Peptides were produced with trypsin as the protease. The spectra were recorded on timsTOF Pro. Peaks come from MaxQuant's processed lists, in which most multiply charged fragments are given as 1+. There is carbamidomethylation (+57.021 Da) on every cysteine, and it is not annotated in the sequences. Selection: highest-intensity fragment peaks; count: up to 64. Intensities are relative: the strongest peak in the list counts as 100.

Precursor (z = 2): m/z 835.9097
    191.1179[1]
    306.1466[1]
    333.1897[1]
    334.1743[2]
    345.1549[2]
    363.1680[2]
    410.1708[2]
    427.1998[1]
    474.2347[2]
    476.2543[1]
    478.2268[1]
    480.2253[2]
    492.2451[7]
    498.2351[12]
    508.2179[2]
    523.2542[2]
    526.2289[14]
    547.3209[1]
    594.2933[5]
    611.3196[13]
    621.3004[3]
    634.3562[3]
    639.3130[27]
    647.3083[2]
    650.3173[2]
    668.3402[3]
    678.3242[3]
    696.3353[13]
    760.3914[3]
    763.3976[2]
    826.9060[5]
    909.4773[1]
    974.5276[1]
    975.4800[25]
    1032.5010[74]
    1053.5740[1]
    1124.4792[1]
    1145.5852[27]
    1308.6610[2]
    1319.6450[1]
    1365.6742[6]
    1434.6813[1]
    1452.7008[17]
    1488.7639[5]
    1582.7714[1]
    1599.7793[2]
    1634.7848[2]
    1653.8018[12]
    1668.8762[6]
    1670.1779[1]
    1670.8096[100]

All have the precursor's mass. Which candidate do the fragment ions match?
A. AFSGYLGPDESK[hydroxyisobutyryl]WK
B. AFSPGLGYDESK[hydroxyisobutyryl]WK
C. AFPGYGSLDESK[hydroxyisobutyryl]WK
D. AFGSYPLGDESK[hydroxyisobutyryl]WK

Answer: A
Looking at matched b and y ions, we get 17 for A, 9 for B, 8 for C and 11 for D.

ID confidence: 0.90
Assigned peaks: 333.1897 (y_2) | 547.3209 (y_3) | 634.3562 (y_4) | 763.3976 (y_5) | 975.4800 (y_7) | 1032.5010 (y_8) | 1145.5852 (y_9) | 1308.6610 (y_10) | 1365.6742 (y_11) | 1452.7008 (y_12) | 1599.7793 (y_13) | 306.1466 (b_3) | 363.1680 (b_4) | 526.2289 (b_5) | 639.3130 (b_6) | 696.3353 (b_7) | 1124.4792 (b_11) | 1434.6813 (y_12-H2O) | 345.1549 (b_4-H2O) | 508.2179 (b_5-H2O) | 621.3004 (b_6-H2O) | 678.3242 (b_7-H2O) | 191.1179 (a_2) | 498.2351 (a_5) | 611.3196 (a_6) | 668.3402 (a_7) | 826.9060 (p-H2O++) | 1670.8096 (p) | 334.1743 (GYL internal)